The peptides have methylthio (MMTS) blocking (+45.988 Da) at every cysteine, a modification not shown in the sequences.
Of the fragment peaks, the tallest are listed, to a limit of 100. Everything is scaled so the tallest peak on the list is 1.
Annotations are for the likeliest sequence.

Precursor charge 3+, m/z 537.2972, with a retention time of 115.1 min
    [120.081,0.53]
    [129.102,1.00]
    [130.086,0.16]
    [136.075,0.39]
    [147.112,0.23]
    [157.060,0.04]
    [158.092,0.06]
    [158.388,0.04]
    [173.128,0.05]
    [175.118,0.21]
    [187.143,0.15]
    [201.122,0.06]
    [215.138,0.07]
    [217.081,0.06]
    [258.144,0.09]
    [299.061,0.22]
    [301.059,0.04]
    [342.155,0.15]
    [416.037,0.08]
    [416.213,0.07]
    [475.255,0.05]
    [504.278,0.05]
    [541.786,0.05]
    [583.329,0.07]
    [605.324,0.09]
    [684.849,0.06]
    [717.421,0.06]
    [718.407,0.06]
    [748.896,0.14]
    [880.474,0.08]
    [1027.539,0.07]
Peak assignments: y1 +K 147.112, y7 880.474, y8 +F 1027.539, y11 2+ +GFH 684.849, y12 2+ +K 748.896, b5 583.329, y1-H2O 129.102, y1-NH3 130.086, y2-H2O 258.144, int. TL-CO 187.143, int. TL 215.138, int. GFH 342.155, F immonium 120.081, Y immonium 136.075
Possible sequences:
1. IKGFHFYTLNLEK [99%]
Modifications: none | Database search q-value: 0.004 | Source protein: Methylenetetrahydrofolate reductase 1 (MET12, P46151) | Residues: 280-292

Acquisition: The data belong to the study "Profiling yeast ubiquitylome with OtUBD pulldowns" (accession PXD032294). Sample: Saccharomyces cerevisiae. Digested with trypsin. The measurements were made on Q Exactive.